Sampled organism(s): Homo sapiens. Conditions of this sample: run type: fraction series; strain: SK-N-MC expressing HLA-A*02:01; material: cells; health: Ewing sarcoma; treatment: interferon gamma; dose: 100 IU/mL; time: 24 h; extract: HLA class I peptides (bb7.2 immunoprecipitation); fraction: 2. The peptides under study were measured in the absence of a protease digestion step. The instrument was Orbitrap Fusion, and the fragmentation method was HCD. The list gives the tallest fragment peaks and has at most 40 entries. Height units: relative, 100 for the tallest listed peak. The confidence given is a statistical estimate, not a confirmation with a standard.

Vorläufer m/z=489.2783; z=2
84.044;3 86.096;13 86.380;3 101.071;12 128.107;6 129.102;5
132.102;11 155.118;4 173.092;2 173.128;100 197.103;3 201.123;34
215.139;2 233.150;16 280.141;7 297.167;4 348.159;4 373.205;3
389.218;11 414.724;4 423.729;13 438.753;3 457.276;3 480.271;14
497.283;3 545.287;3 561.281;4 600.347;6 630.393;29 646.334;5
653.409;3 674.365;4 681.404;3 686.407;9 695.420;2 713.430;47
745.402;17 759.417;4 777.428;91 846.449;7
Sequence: TVM[Oxidation]GRIATL
Confidence: 0.99
Modifications: oxidation on M3
Mass error: +4.6 ppm
Intensity explained: 85%
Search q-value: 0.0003
Residues whose order the peaks leave open: G4-R5
Labelled peaks: 132.102 y1, 233.150 y2, 630.393 y6, 777.428 y7, 389.218 y7 2+, 438.753 y8 2+, 201.123 b2, 348.159 b3, 561.281 b5, 674.365 b6, 745.402 b7, 373.205 b7 2+, 846.449 b8, 423.729 b8 2+, 215.139 y2-H2O, 713.430 y7-CH4SO, 759.417 y7-H2O, 497.283 b5-CH4SO, 681.404 b7-CH4SO, 414.724 b8-H2O 2+, 173.128 a2, 457.276 precursor-CH4SO 2+, 480.271 precursor-H2O 2+, 173.092 int AT, 86.096 imm L/I